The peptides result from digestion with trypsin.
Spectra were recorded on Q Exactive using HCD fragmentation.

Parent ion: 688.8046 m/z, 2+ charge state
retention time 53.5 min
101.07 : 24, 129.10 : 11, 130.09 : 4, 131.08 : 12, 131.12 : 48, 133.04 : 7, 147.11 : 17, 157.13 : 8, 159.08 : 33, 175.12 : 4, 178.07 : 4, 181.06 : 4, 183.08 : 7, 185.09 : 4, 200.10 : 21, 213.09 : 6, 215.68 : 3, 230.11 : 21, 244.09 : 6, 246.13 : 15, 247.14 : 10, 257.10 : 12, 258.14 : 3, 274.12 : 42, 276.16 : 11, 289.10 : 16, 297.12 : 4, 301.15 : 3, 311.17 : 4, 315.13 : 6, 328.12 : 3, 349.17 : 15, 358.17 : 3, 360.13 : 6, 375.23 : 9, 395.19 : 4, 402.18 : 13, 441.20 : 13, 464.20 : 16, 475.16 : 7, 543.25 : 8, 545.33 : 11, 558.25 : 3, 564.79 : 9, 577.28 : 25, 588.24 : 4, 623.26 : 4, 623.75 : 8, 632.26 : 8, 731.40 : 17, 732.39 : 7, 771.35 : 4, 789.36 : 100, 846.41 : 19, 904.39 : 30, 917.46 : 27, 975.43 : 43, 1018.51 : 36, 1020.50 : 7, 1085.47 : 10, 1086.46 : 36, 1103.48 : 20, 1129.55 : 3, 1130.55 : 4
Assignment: LC(+57.02)QADPDLDSDK
Reliability: 0.99
Chemical formula: C55H89N15O24S; Error: +1.5 ppm; Share of listed intensity explained: 60%
Interpreted peaks: 789.36 [y(7)+], 975.43 [y(9)+], 274.12 [b(2)+], 1086.46 [y(10)-NH3+], 904.39 [y(8)+], 577.28 [y(5)+], 101.07 [imm Q], 200.10 [internal QA], 1103.48 [y(10)+], 147.11 [y(1)+], 289.10 [internal C(+57.02)Q], 464.20 [y(4)+], 246.13 [a(2)+], 349.17 [y(3)+], 402.18 [b(3)+], 441.20 [internal DPDL], 129.10 [y(1)-H2O+], 1085.47 [y(10)-H2O+], 623.75 [y(11)-NH3++], 543.25 [y(10)-H2O++], 632.26 [y(11)++], 133.04 [imm C(cam)], 475.16 [internal C(+57.02)QAD], 315.13 [internal QAD], 213.09 [internal DP], 360.13 [internal C(+57.02)QA], 130.09 [y(1)-NH3+], 185.09 [internal DP-CO], 395.19 [y(7)++], 623.26 [y(11)-H2O++], 588.24 [b(5)+], 328.12 [internal DPD]